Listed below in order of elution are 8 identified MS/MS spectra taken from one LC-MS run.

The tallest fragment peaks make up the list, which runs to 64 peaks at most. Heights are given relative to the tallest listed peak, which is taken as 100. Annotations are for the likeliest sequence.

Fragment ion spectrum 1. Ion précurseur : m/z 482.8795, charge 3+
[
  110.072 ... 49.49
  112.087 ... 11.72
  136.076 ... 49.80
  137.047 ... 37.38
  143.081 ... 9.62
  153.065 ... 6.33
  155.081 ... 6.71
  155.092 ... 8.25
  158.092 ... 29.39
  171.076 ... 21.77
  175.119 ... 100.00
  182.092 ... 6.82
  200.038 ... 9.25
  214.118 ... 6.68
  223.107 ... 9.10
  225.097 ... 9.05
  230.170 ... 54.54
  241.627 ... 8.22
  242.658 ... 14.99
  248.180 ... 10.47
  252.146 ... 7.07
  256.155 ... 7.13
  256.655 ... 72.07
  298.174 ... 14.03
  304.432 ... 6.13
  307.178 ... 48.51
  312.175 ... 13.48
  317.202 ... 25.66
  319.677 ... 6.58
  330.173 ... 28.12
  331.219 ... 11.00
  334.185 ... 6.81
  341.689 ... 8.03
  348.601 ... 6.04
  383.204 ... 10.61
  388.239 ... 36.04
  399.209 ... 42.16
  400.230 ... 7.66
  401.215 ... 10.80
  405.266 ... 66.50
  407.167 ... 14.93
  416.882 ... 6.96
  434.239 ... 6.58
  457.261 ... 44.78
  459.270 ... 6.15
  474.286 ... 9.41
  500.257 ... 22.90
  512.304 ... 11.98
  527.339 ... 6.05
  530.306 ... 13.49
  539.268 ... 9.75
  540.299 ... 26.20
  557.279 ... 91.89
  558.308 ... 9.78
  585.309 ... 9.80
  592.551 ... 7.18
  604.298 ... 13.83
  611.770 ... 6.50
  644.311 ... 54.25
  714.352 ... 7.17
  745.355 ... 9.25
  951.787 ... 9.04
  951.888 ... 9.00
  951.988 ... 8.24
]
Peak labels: 175.119 = y1, 312.175 = y2, 399.209 = y3, 500.257 = y4, 557.279 = y5, 644.311 = y6, 745.355 = y7, 331.219 = b1, 388.239 = b2, 158.092 = y1-NH3, 241.627 = y4-H2O^2, 539.268 = y5-H2O, 457.261 = b3-H3PO4, 604.298 = b4-H3PO4, 225.097 = SH internal, 110.072 = H immonium, 112.087 = R-NH3 immonium, 230.170 = cleaved tag
Peptide call: (+229.16)-TGS(+79.97)M(+15.99)TSGTSHR
Certainty: fairly confident
Formula: C50[13C]4H93N17[15N]O24PS

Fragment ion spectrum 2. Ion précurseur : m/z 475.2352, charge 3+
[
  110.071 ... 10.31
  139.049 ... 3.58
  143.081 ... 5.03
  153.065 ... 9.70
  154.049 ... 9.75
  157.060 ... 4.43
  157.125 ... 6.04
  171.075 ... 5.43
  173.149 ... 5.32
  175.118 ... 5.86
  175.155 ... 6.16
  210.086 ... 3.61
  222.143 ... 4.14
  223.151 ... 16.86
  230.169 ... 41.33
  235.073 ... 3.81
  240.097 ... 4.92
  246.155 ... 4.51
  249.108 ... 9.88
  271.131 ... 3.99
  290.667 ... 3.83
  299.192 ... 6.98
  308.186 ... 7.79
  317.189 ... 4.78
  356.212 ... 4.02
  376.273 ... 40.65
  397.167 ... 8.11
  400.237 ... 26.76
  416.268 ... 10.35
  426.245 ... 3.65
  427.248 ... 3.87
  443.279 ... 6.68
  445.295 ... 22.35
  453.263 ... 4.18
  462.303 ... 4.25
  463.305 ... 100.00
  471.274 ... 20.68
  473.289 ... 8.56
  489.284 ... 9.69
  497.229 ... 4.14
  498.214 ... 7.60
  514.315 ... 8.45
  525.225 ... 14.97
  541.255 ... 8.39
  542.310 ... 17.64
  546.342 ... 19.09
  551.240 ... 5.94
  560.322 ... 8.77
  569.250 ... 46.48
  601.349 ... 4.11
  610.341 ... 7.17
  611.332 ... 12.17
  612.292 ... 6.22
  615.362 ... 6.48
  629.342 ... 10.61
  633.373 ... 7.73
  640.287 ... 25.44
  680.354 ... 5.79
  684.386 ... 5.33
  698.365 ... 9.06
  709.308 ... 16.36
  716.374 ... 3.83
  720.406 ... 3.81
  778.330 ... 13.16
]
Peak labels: 376.273 = y1, 463.305 = y2, 610.341 = y3, 397.167 = b1, 498.214 = b2, 569.250 = b3, 640.287 = b4, 445.295 = y2-H2O, 223.151 = y2-H2O^2, 546.342 = y3-CH4SO, 633.373 = y4-CH4SO, 720.406 = y5-CH4SO, 400.237 = b2-H3PO4, 471.274 = b3-H3PO4, 551.240 = b3-H2O, 542.310 = b4-H3PO4, 629.342 = b5-H3PO4, 709.308 = b5-H2O, 716.374 = b6-H3PO4, 541.255 = a3, 612.292 = a4, 143.081 = AA internal, 235.073 = SM(+15.99) internal, 230.169 = cleaved tag
Peptide call: (+229.16)-S(+79.97)TAASSM(+15.99)SK(+229.16)
Certainty: confident
Formula: C49[13C]8H101N12[15N]2O23PS

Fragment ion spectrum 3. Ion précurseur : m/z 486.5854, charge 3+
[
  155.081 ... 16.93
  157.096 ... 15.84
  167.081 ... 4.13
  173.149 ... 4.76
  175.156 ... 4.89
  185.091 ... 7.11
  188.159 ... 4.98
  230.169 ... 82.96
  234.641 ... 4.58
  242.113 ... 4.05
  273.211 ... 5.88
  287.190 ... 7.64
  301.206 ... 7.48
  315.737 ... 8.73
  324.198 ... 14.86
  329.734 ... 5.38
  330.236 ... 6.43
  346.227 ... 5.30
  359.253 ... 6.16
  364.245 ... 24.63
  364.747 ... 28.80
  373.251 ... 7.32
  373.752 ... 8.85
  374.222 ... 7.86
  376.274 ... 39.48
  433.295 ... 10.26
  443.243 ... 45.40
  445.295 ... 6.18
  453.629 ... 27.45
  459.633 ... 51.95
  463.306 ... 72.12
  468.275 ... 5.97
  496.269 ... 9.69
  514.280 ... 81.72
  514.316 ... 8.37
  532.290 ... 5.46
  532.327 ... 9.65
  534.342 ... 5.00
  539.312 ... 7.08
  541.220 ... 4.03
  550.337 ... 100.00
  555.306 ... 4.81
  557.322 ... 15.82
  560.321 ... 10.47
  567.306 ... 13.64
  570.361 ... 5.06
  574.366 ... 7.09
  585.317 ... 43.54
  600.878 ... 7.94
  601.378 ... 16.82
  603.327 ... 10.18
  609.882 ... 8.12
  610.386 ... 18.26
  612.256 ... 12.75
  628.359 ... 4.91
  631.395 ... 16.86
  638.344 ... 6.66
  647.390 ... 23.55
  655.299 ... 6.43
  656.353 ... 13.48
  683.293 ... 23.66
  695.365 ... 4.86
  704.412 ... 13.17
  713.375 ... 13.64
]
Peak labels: 376.274 = y1, 463.306 = y2, 550.337 = y3, 647.390 = y4, 324.198 = y4^2, 704.412 = y5, 287.190 = b1, 374.222 = b2, 541.220 = b3, 612.256 = b4, 683.293 = b5, 445.295 = y2-H2O, 532.327 = y3-H2O, 443.243 = b3-H3PO4, 514.280 = b4-H3PO4, 585.317 = b5-H3PO4, 656.353 = b6-H3PO4, 713.375 = b7-H3PO4, 346.227 = a2, 655.299 = a5, 155.081 = GP internal, 157.096 = PS-CO internal, 167.081 = PS-H2O internal, 185.091 = PS internal, 242.113 = GPS internal, 230.169 = cleaved tag
Peptide call: (+229.16)-GSS(+79.97)AAAGPSSK(+229.16)
Certainty: fairly confident
Could also be: (+229.16)-GS(+79.97)SAAAGPSSK(+229.16) (doubtful)
Formula: C52[13C]8H103N14[15N]2O23P

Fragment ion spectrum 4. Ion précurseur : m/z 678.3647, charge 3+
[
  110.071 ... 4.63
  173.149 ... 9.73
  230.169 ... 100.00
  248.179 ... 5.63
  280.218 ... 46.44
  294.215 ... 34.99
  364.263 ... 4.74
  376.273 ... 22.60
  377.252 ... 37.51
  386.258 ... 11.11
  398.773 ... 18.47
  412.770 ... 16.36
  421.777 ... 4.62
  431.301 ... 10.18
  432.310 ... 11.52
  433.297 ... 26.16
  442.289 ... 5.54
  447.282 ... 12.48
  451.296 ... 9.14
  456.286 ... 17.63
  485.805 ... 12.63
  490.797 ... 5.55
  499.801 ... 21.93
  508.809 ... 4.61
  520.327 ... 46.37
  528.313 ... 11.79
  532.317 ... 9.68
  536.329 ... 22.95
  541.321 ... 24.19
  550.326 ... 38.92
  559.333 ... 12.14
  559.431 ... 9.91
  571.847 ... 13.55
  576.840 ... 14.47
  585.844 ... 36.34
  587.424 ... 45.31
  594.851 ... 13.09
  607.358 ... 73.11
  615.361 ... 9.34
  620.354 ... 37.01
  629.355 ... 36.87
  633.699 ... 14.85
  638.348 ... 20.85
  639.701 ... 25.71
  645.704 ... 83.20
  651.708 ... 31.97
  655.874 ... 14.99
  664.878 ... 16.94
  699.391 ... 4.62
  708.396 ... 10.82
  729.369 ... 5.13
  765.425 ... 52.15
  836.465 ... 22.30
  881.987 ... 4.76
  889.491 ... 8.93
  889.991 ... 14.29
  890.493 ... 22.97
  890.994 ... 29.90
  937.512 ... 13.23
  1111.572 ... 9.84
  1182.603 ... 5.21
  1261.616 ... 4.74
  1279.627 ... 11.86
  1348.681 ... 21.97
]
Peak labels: 376.273 = y1, 433.297 = y2, 520.327 = y3, 607.358 = y4, 765.425 = y6, 836.465 = y7, 937.512 = y8, 1111.572 = y10, 1182.603 = y11, 587.424 = b1, 294.215 = b1^2, 1348.681 = y13-H3PO4, 377.252 = b3-H3PO4^2, 412.770 = b4-H3PO4^2, 456.286 = b5-H3PO4^2, 499.801 = b6-H3PO4^2, 550.326 = b7-H3PO4^2, 585.844 = b8-H3PO4^2, 629.355 = b9-H3PO4^2, 664.878 = b10-H3PO4^2, 708.396 = b11-H3PO4^2, 559.431 = a1, 645.704 = prec-H3PO4^3, 230.169 = cleaved tag
Peptide call: (+229.16)-K(+229.16)PS(+79.97)ASSTASASSGK(+229.16)
Certainty: fairly confident
Formula: C74[13C]12H149N19[15N]3O31P

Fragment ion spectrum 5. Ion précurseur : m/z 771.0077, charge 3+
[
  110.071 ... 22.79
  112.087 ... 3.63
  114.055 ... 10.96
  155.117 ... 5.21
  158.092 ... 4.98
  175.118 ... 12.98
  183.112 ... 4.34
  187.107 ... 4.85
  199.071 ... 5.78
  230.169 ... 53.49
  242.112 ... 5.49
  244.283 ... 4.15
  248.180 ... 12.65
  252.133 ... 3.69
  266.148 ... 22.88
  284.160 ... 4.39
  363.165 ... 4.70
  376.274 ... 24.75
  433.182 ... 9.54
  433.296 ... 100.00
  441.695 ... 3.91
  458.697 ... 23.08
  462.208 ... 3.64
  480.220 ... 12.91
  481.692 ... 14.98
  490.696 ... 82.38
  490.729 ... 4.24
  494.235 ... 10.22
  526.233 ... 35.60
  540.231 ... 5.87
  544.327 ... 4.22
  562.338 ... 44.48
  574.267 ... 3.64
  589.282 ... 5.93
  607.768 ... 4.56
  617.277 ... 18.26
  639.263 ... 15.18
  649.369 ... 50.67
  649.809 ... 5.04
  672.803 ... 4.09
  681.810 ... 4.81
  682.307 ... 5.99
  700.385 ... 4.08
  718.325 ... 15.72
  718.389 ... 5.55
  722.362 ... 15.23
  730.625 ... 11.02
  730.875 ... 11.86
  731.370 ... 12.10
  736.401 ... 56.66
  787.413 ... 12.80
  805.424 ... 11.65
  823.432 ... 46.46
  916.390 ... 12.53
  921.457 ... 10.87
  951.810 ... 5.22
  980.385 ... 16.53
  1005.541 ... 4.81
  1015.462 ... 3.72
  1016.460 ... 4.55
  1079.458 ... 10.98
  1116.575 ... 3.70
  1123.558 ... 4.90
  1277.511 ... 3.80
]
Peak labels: 376.274 = y1, 433.296 = y2, 562.338 = y3, 649.369 = y4, 736.401 = y5, 823.432 = y6, 916.390 = y14^2, 114.055 = b1, 242.112 = b2, 480.220 = b4, 617.277 = b5, 718.325 = b6, 433.182 = b7^2, 980.385 = b8, 490.696 = b8^2, 1079.458 = b9, 540.231 = b9^2, 544.327 = y3-H2O, 718.389 = y5-H2O, 805.424 = y6-H2O, 1005.541 = y8-H3PO4, 462.208 = b4-H2O, 481.692 = b8-H2O^2, 1015.462 = b9-CH4SO, 1277.511 = b11-H3PO4, 639.263 = b11-H3PO4^2, 589.282 = a5, 110.071 = H immonium, 230.169 = cleaved tag, 1016.460 = b9-CH4SO iso1
Peptide call: (+42.01)-AQTHHTM(+15.99)DVES(+79.97)LSSSEGK(+229.16)
Certainty: confident
Formula: C88[13C]4H149N25[15N]O39PS

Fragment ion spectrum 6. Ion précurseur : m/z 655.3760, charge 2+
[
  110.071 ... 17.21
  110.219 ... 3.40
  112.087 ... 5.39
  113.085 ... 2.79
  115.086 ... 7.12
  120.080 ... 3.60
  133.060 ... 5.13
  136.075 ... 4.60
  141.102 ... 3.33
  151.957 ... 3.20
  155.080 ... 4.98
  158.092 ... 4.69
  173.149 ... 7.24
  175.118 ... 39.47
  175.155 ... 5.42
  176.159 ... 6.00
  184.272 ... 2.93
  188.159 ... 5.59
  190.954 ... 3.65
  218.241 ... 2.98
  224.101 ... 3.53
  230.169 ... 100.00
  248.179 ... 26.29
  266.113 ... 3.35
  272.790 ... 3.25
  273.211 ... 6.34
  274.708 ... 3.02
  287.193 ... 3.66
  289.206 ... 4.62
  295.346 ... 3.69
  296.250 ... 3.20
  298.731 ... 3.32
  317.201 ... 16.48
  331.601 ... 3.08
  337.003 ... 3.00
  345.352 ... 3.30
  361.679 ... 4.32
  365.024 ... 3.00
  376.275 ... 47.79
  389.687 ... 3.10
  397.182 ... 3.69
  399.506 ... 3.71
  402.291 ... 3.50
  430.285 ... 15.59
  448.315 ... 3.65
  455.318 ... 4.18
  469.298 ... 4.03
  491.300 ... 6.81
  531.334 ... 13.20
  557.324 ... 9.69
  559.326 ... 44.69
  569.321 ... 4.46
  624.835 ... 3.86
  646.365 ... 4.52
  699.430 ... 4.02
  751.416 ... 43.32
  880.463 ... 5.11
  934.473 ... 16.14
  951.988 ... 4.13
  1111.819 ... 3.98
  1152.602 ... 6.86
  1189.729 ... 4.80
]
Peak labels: 376.275 = y1, 491.300 = y2, 751.416 = y4, 880.463 = y5, 317.201 = b1, 430.285 = b2, 559.326 = b3, 934.473 = b6, 289.206 = a1, 402.291 = a2, 531.334 = a3, 646.365 = prec-H2O^2, 136.075 = Y immonium, 230.169 = cleaved tag
Peptide call: (+229.16)-SLEPYDK(+229.16)
Certainty: fairly confident
Formula: C54[13C]8H98N10[15N]2O18

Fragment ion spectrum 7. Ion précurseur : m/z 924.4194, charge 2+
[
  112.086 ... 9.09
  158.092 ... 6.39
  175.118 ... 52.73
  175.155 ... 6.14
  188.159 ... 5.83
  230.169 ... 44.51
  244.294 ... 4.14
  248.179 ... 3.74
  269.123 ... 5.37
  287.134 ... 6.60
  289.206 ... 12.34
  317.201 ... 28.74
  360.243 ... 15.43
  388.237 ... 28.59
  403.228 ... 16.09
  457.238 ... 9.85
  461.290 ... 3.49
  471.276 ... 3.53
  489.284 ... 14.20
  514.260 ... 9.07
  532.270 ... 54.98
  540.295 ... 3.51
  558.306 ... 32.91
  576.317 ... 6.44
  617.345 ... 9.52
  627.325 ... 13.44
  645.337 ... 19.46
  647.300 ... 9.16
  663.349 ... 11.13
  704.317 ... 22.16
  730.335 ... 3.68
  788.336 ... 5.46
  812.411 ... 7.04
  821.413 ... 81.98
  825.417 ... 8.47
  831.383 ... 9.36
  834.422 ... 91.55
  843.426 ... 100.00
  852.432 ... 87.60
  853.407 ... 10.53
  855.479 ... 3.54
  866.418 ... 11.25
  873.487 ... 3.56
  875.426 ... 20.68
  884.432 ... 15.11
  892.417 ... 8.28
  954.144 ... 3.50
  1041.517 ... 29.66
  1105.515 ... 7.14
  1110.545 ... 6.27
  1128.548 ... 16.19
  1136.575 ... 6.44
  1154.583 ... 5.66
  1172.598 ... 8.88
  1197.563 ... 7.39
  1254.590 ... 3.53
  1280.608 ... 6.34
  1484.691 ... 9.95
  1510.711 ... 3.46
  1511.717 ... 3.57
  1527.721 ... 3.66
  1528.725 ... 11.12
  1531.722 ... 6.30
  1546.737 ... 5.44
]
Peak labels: 175.118 = y1, 403.228 = y3, 532.270 = y4, 647.300 = y5, 1105.515 = y9, 317.201 = b1, 388.237 = b2, 489.284 = b3, 576.317 = b4, 158.092 = y1-NH3, 287.134 = y2-NH3, 514.260 = y4-H2O, 730.335 = y6-CH4SO, 831.383 = y7-CH4SO, 1041.517 = y9-CH4SO, 471.276 = b3-H2O, 558.306 = b4-H2O, 645.337 = b5-H3PO4, 855.479 = b7-H3PO4, 289.206 = a1, 360.243 = a2, 461.290 = a3, 875.426 = prec-H3PO4^2, 892.417 = prec-CH4SO^2, 112.086 = R-NH3 immonium, 230.169 = cleaved tag
Peptide call: (+229.16)-SATSS(+79.97)PLTM(+15.99)DEVER
Certainty: fairly confident
Could also be: (+229.16)-SATSSPLT(+79.97)M(+15.99)DEVER (doubtful)
Formula: C69[13C]4H124N18[15N]O32PS

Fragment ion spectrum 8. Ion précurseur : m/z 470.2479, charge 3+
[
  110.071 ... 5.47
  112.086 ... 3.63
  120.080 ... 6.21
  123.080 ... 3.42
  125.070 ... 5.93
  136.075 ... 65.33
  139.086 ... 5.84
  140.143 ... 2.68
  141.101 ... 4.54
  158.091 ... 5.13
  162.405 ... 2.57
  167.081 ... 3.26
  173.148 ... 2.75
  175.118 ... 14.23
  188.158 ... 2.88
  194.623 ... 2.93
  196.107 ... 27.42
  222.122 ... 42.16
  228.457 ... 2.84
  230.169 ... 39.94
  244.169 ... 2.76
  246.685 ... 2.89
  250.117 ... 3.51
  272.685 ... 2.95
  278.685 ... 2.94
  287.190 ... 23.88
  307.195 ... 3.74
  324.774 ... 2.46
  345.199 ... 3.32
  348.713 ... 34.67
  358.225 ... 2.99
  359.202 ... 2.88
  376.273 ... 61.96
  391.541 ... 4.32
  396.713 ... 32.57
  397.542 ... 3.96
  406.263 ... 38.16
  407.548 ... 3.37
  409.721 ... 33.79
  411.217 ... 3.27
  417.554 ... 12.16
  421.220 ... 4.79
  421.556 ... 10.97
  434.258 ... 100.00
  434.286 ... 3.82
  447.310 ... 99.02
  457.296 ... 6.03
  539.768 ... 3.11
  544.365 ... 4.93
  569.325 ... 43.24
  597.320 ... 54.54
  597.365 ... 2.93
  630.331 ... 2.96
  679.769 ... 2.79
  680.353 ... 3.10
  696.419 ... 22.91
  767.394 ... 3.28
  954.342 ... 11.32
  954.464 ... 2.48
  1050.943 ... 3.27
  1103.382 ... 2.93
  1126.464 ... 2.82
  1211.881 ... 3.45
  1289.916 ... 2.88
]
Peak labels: 376.273 = y1, 447.310 = y2, 544.365 = y3, 272.685 = y3^2, 287.190 = b1, 434.258 = b2, 597.320 = b3, 307.195 = y4-H3PO4^2, 680.353 = b4-H2O, 767.394 = b5-H3PO4, 406.263 = a2, 569.325 = a3, 120.080 = F immonium, 136.075 = Y immonium, 230.169 = cleaved tag
Peptide call: (+229.16)-GFYTS(+79.97)PAK(+229.16)
Certainty: fairly confident
Formula: C57[13C]8H100N11[15N]2O19P

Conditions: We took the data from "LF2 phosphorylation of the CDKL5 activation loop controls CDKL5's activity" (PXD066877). Species of origin: Chlamydomonas reinhardtii. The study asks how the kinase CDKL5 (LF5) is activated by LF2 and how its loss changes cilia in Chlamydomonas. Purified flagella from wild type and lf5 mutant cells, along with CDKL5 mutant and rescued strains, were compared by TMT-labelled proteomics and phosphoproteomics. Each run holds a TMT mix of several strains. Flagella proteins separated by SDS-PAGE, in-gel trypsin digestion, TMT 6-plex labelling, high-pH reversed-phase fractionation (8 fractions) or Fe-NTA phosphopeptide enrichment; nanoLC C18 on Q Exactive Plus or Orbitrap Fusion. Recorded for this sample: method: TMT 6-plex, Q Exactive Plus. The proteins had been digested by trypsin. Fragmentation: HCD.